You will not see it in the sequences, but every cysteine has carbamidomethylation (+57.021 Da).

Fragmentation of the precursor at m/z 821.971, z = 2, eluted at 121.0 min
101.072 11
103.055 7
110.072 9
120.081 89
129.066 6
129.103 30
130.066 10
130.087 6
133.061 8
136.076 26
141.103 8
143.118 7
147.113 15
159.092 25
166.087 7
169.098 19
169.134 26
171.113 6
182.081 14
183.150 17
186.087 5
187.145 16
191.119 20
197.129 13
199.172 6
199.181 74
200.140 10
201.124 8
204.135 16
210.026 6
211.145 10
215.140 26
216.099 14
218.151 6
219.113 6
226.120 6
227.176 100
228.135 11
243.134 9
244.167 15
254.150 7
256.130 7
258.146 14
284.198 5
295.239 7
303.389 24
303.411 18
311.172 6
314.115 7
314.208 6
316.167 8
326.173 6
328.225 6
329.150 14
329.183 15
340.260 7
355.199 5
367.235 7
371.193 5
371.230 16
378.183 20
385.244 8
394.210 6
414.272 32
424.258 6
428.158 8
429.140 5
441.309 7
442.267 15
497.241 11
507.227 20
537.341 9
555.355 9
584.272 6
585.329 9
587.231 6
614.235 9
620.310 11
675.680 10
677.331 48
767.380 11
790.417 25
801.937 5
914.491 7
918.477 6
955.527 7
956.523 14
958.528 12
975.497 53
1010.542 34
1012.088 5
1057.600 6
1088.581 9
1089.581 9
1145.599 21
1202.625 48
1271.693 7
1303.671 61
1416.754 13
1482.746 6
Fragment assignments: 101.07 is immonium Q, 129.10 is y(1)-H2O, 130.09 is y(1)-NH3, 147.11 is y(1), 199.18 is a(2), 200.14 is y(2)-H2O, 201.12 is y(2)-NH3, 216.10 is int(TGG), 218.15 is y(2), 227.18 is b(2), 228.14 is int(GGL), 284.20 is int(LGI), 328.23 is int(LIT), 329.18 is int(ITGG), 340.26 is b(3), 378.18 is y(3), 385.24 is int(LITG), 441.31 is b(4), 507.23 is y(4), 537.34 is b(6)-H2O, 555.36 is b(6), 620.31 is y(5), 677.33 is y(6), 790.42 is y(7), 918.48 is y(8), 975.50 is y(9), 1088.58 is y(10), 1089.58 is y(10) isotope, 1145.60 is y(11), 1202.63 is y(12), 1303.67 is y(13), 1416.75 is y(14)
Best match: ILITGGLGQLGIECAK (prob. 0.99)
Modified residues: only the fixed ones; Chemical formula: C72H127N19O22S; Calculated monoisotopic mass: 1641.9124 Da; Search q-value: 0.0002; Source protein: L-threonine 3-dehydrogenase, mitochondrial (Tdh, Q9VPE8); Taxon: Drosophila melanogaster; Precursor neutral mass: 1641.927 Da; Order not fixed by the main ion series: none

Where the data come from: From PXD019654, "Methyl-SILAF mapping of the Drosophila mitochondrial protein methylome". Source organism: Drosophila melanogaster. The protease used was trypsin. Fragment ions were generated by HCD.